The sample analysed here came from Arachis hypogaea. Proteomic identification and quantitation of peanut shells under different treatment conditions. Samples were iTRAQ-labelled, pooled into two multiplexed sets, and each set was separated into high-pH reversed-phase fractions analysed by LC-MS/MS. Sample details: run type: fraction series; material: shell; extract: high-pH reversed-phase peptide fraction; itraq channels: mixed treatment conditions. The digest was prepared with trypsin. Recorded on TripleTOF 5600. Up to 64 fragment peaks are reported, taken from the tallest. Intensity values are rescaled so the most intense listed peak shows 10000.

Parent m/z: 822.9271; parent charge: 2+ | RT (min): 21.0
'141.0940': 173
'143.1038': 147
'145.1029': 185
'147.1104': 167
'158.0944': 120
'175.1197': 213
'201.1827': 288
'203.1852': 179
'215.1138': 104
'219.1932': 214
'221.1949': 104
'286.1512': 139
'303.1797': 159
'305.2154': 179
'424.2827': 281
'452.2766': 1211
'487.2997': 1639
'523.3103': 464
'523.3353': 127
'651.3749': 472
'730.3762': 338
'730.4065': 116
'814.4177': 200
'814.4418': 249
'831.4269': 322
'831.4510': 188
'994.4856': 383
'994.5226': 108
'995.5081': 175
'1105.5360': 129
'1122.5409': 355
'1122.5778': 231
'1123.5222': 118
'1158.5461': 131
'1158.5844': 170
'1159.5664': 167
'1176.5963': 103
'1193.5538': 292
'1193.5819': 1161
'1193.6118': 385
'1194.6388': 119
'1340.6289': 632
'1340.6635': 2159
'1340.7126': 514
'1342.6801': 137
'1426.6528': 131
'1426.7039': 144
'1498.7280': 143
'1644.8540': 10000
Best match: (+304.21)-FAQYTGAN(+0.98)AIAGR
Conf.: almost certain, 98%
Could also be: none in contention
Precursor error: -10.8 ppm | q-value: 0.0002 | Neutral mass: 1643.840 Da | Residues the ladder does not order: G6-N8, A9-I10, A11-G12
Marked peaks:
'141.0940': 173 <?>
'143.1038': 147 <?>
'145.1029': 185 <?>
'147.1104': 167 <?>
'158.0944': 120 <y1-NH3>
'175.1197': 213 <y1>
'201.1827': 288 <?>
'203.1852': 179 <?>
'215.1138': 104 <y2-NH3>
'219.1932': 214 <?>
'221.1949': 104 <?>
'286.1512': 139 <y3-NH3>
'303.1797': 159 <y3>
'305.2154': 179 <?>
'424.2827': 281 <a1>
'452.2766': 1211 <b1>
'487.2997': 1639 <y5>
'523.3103': 464 <b2>
'523.3353': 127 <?>
'651.3749': 472 <b3>
'730.3762': 338 <y8>
'730.4065': 116 <?>
'814.4177': 200 <precursor-NH3++>
'814.4418': 249 <b4>
'831.4269': 322 <y9>
'831.4510': 188 <?>
'994.4856': 383 <y10>
'994.5226': 108 <?>
'995.5081': 175 <?>
'1105.5360': 129 <y11-NH3>
'1122.5409': 355 <y11>
'1122.5778': 231 <?>
'1123.5222': 118 <?>
'1158.5461': 131 <?>
'1158.5844': 170 <b8>
'1159.5664': 167 <?>
'1176.5963': 103 <?>
'1193.5538': 292 <?>
'1193.5819': 1161 <y12>
'1193.6118': 385 <?>
'1194.6388': 119 <?>
'1340.6289': 632 <?>
'1340.6635': 2159 <?>
'1340.7126': 514 <?>
'1342.6801': 137 <b10>
'1426.6528': 131 <?>
'1426.7039': 144 <?>
'1498.7280': 143 <?>
'1644.8540': 10000 <precursor>